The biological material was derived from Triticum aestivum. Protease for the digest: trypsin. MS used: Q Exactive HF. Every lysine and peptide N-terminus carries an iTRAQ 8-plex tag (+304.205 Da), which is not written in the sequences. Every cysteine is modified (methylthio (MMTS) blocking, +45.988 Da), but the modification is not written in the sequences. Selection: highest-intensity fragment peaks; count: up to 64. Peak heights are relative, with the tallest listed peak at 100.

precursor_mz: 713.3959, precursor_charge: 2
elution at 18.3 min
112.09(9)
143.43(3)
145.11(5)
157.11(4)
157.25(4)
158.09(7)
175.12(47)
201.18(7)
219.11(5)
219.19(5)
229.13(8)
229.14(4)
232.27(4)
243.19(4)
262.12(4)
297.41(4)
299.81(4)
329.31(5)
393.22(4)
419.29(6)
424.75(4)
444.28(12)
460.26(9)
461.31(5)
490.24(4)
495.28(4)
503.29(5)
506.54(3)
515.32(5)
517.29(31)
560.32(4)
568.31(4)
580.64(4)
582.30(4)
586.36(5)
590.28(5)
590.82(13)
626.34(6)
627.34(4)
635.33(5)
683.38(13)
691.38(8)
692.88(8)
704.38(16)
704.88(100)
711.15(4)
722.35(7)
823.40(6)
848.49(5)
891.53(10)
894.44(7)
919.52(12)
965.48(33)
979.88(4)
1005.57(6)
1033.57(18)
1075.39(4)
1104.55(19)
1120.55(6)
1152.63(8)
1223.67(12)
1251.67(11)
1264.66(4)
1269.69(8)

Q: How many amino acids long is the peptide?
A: The peptide is 11 residues long.

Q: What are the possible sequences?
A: RAATSGANFAR
Est. probability: 99%

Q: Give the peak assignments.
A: Imm-R-NH3 at 112.09, y1-H2O at 157.11, y1-NH3 at 158.09, y1 at 175.12, int(FA) at 219.11, y2-NH3 at 229.13, int(NF) at 262.12, y3 at 393.22, b6 2+ at 424.75, b7 2+ at 460.26, b1 at 461.31, y4-NH3 at 490.24, b2-NH3 at 515.32, b8 2+ at 517.29, b9-NH3 2+ at 582.30, b3-NH3 at 586.36, b9 2+ at 590.82, b10 2+ at 626.34, y6 at 635.33, prec-H2O 2+ at 704.38, prec-NH3 2+ at 704.88, y7 at 722.35, y8 at 823.40, b6 at 848.49, a7 at 891.53, y9 at 894.44, b7 at 919.52, y10 at 965.48, a8 at 1005.57, b8 at 1033.57, a10 at 1223.67, b10 at 1251.67

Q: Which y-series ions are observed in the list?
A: y1, y3, y6, y7, y8, y9 and y10.

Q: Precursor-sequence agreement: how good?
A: By calculation the m/z is 713.3968, which means an error of -1.3 ppm.